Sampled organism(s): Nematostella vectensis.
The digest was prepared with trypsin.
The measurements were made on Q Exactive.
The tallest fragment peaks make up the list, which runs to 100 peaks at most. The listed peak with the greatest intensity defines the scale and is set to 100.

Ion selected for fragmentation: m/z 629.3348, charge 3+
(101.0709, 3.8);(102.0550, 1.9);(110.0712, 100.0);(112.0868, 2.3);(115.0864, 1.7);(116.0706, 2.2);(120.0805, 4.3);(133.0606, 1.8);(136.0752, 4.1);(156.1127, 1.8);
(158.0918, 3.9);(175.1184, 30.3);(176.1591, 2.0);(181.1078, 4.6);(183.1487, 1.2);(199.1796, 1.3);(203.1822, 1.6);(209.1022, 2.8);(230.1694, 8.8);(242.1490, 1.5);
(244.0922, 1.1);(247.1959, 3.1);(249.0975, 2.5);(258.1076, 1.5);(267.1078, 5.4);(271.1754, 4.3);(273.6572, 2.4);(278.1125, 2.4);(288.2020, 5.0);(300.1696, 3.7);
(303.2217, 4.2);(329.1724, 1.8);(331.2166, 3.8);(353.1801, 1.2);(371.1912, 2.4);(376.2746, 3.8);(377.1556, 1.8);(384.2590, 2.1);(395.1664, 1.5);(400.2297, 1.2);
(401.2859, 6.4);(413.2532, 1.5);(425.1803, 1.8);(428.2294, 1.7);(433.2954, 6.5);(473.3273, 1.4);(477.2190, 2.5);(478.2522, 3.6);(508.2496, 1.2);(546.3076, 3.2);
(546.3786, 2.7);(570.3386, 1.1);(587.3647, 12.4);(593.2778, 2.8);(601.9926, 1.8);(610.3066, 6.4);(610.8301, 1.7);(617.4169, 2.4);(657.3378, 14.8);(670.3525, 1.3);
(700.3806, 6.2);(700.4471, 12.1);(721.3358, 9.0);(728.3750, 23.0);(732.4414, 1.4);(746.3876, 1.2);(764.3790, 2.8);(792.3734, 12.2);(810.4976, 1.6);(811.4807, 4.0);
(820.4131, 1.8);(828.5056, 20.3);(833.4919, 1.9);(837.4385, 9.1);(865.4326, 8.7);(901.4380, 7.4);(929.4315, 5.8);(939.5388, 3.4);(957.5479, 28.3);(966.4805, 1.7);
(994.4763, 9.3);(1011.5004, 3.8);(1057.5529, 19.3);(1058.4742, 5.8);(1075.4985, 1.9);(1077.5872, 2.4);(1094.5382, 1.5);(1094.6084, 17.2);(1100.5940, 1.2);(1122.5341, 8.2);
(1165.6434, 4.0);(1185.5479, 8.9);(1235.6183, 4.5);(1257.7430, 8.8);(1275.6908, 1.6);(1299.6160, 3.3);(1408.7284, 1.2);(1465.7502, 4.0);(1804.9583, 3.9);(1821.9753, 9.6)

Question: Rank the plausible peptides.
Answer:
1) [+229.1629]-TM[+15.9949]DQAHEQLWLLR: 0.90

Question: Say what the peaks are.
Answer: imm H (110.0712); y1 (175.1184); y7 (957.5479); b5-CH4SO (728.3750); y6 (828.5056); y8 (1094.6084); b4-CH4SO (657.3378); y4 (587.3647); b5 (792.3734); y5 (700.4471); b7-CH4SO (994.4763); b4 (721.3358); cleaved tag (230.1694); b6-CH4SO (865.4326); b8-CH4SO (1122.5341); a6 (901.4380); y3 (401.2859); b7 (1058.4742); b6 (929.4315); HE internal (267.1078); y2 (288.2020); AH-CO internal (181.1078); b9-CH4SO (1235.6183); y2-NH3 (271.1754); a1 (303.2217); y6-NH3 (811.4807); y9 (1165.6434); y1-NH3 (158.0918); b1 (331.2166); imm Q (101.0709); LW internal (300.1696); b2 (478.2522); y7-H2O (939.5388); b9 (1299.6160); a5 (764.3790); AH internal (209.1022); b3 (593.2778); HE-H2O internal (249.0975); y8-NH3 (1077.5872); EQL internal (371.1912); imm R-NH3 (112.0868); y3-NH3 (384.2590); imm E (102.0550); HEQ-H2O internal (377.1556); QLW internal (428.2294); y10-H2O (1275.6908); EQ internal (258.1076); HEQ internal (395.1664); LWL internal (413.2532); QL internal (242.1490); EQL-H2O internal (353.1801); y11 (1408.7284); HEQL internal (508.2496); DQ internal (244.0922); y4-NH3 (570.3386)